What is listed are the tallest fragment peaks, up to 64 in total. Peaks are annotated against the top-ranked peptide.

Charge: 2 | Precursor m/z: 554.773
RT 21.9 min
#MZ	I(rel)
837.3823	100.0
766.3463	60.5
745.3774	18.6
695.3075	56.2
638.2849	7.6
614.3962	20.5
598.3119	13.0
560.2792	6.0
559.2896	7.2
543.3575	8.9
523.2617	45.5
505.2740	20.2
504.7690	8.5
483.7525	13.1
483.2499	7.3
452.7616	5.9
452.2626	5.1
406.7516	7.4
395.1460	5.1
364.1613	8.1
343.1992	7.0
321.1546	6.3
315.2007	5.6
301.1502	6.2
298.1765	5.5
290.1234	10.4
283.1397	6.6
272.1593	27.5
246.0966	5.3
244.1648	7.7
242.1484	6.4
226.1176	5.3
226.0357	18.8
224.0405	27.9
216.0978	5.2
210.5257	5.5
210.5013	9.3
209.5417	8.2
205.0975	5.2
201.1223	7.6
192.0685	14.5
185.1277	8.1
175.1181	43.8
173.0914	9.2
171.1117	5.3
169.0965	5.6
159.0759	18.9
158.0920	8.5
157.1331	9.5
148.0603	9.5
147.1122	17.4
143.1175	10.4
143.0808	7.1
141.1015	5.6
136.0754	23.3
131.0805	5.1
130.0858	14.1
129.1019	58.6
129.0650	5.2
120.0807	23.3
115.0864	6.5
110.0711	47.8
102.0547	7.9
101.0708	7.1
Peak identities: 175.1181 y1 +R, 523.2617 y4 +GQY, 638.2849 y5 +D, 695.3075 y6 +G, 766.3463 y7 +A, 837.3823 y8 +A, 159.0759 b2 +TG, 272.1593 b3 +I, 343.1992 b4 +A, 158.0920 y1-NH3, 321.1546 y2-NH3, 131.0805 a2, 244.1648 a3, 315.2007 a4, 115.0864 internal AA-CO, 129.0650 internal AG, 143.0808 internal AA, 143.1175 internal GI-CO, 157.1331 internal IA-CO, 171.1117 internal GI, 185.1277 internal IA, 242.1484 internal GIA, 101.0708 Imm-Q, 136.0754 Imm-Y
Ranking: {"TGIAAGDGQYR": "confident"}
Chemical formula: C46H73N15O17 | Calculated mass: 1107.5309 Da | Share of listed intensity explained: 50% | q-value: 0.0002 | Measured neutral mass: 1107.531 Da

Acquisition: The protein sample was treated with trypsin for digestion. Run on Q Exactive HF.